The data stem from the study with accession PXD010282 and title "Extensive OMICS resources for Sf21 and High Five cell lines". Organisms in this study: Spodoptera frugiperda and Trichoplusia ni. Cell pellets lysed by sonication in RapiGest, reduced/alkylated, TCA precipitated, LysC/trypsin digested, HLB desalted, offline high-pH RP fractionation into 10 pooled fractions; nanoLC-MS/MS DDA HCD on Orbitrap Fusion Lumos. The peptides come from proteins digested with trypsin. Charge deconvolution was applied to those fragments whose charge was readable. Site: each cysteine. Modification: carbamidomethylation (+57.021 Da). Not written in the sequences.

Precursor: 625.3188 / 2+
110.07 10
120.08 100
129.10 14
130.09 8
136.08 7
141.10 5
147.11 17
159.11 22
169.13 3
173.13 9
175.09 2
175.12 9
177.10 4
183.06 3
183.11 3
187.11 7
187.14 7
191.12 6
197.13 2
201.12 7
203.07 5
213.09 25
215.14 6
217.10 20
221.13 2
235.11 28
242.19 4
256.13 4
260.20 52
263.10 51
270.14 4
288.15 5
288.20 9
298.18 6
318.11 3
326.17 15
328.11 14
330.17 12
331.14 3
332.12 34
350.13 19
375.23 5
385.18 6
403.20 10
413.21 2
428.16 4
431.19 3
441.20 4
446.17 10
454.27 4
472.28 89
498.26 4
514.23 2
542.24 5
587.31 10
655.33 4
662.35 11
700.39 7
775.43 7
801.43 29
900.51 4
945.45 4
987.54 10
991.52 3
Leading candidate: FDSVTLDPDIK (0.99)
Mods: none | Formula: C56H88N12O20 | Calculated mass: 1248.6238 Da | Bond coverage: 9 of 10 | Stretches of unproven order: F1-D2
Fragment matches:
immonium F: 120.08
y4: 472.28
y2: 260.20
b2: 263.10
b3-H2O: 332.12
y7: 801.43
a2: 235.11
int. DP: 213.09
int. SV-CO: 159.11
b3: 350.13
y1: 147.11
int. LDP: 326.17
y1-H2O: 129.10
int. DPD: 328.11
int. TLD: 330.17
y5: 587.31
y9: 987.54
int. VT-CO: 173.13
y1-NH3: 130.09
int. SV: 187.11
y6: 700.39
int. TL-CO: 187.14
int. VT: 201.12
int. TL: 215.14
int. SVT: 288.15
y3: 375.23
int. DS: 203.07
int. SVT-H2O: 270.14
y8: 900.51
y4-H2O: 454.27
int. LDPD: 441.20
y2-H2O: 242.19
b4-H2O: 431.19
int. VT-H2O: 183.11
int. TL-H2O: 197.13